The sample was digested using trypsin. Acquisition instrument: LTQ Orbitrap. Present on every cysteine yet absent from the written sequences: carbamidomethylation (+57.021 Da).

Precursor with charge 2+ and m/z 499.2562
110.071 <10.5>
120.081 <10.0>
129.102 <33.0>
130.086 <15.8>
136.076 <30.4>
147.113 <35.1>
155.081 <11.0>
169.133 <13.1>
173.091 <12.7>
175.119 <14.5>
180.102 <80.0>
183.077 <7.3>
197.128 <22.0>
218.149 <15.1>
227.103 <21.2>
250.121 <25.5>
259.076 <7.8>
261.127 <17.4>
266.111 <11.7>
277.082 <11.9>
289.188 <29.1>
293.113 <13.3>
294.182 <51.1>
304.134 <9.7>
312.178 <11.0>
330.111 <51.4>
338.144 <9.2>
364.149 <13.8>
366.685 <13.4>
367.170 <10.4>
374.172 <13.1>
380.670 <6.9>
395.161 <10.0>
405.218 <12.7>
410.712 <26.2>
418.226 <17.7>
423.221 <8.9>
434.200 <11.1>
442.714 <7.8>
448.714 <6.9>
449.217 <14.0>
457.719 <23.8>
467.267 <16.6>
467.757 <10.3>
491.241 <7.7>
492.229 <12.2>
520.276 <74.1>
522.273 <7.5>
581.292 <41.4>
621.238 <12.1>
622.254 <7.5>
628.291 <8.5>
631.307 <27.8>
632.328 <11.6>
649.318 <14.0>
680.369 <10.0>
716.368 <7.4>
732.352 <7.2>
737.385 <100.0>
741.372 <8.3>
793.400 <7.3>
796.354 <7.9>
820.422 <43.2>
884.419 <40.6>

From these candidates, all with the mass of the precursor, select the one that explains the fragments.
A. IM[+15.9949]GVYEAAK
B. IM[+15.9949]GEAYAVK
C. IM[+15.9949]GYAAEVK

IM[+15.9949]GVYEAAK, labeled A. b and y ion matches: 10 for A, 6 for B and 6 for C.

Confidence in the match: confident
Identified fragments: 147.113 [y1] | 218.149 [y2] | 289.188 [y3] | 418.226 [y4] | 581.292 [y5] | 680.369 [y6] | 737.385 [y7] | 884.419 [y8] | 442.714 [y8^2+] | 261.127 [b2] | 129.102 [y1-H2O] | 130.086 [y1-NH3] | 820.422 [y8-CH4SO] | 410.712 [y8-CH4SO^2+] | 434.200 [y8-NH3^2+] | 197.128 [b2-CH4SO] | 716.368 [b7-CH4SO] | 304.134 [internal-M[+15.9949]GV] | 364.149 [internal-YEA] | 136.076 [Imm-Y]